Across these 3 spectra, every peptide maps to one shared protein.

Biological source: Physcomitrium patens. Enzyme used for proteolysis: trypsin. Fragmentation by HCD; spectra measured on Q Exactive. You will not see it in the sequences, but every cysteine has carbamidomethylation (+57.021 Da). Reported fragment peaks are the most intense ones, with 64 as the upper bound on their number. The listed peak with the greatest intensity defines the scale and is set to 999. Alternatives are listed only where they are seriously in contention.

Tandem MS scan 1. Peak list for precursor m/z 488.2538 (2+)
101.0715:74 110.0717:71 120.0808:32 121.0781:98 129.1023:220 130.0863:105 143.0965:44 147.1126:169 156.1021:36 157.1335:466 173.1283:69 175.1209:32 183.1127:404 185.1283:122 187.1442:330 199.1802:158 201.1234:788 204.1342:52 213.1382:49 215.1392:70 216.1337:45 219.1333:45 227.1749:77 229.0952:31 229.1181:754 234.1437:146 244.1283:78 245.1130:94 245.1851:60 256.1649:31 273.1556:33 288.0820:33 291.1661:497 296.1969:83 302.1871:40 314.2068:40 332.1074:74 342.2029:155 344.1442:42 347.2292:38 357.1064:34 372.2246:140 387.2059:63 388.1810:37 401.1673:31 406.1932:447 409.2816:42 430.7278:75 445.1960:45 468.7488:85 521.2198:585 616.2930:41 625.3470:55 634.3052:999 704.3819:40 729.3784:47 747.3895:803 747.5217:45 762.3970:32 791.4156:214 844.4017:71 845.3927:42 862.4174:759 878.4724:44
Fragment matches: 147.1126 y1, 234.1437 y2, 291.1661 y3, 406.1932 y4, 521.2198 y5, 634.3052 y6, 747.3895 y7, 862.4174 y8, 229.1181 b2, 342.2029 b3, 129.1023 y1-18, 130.0863 y1-17, 216.1337 y2-18, 273.1556 y3-18, 388.1810 y4-18, 616.2930 y6-18, 729.3784 y7-18, 844.4017 y8-18, 845.3927 y8-17, 201.1234 a2, 314.2068 a3, 199.1802 IL-28 internal, 227.1749 IL internal, 288.0820 DDG internal, 344.1442 LDD internal, 401.1673 LDDG internal
Putative IDs:
  LDILDDGSK (99%)

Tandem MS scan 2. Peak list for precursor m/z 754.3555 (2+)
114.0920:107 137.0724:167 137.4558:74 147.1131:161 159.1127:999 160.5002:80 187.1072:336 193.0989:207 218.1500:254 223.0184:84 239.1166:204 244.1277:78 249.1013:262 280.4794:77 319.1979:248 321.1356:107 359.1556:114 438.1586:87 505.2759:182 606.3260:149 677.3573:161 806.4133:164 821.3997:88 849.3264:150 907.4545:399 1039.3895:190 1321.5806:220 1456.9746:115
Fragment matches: 147.1131 y1, 218.1500 y2, 319.1979 y3, 505.2759 y4, 606.3260 y5, 677.3573 y6, 806.4133 y7, 907.4545 y8, 1321.5806 y12, 187.1072 b2, 244.1277 b3, 359.1556 b4, 159.1127 a2
Putative IDs:
  SVGDNQTEATWTAK (99%)

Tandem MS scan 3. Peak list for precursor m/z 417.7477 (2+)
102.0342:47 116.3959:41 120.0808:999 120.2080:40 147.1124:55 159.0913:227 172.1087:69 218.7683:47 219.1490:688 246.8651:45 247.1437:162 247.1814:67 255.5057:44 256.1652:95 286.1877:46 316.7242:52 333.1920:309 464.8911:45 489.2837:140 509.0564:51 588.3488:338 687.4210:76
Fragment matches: 147.1124 y1, 333.1920 y2, 489.2837 y4, 588.3488 y5, 687.4210 y6, 247.1437 b2, 219.1490 a2, 256.1652 VVG internal, 120.0808 imm. F, 159.0913 imm. W
Putative IDs:
  FVVGVWK (99%)

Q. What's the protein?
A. Intracellular pathogenesis-related protein-like protein (LOC112278875, Q9AXI3).

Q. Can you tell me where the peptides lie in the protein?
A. SVGDNQTEATWTAK (103-116), LDILDDGSK (216-224), FVVGVWK (276-282).

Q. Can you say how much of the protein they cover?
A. In residues: 30 of 290, or 10%.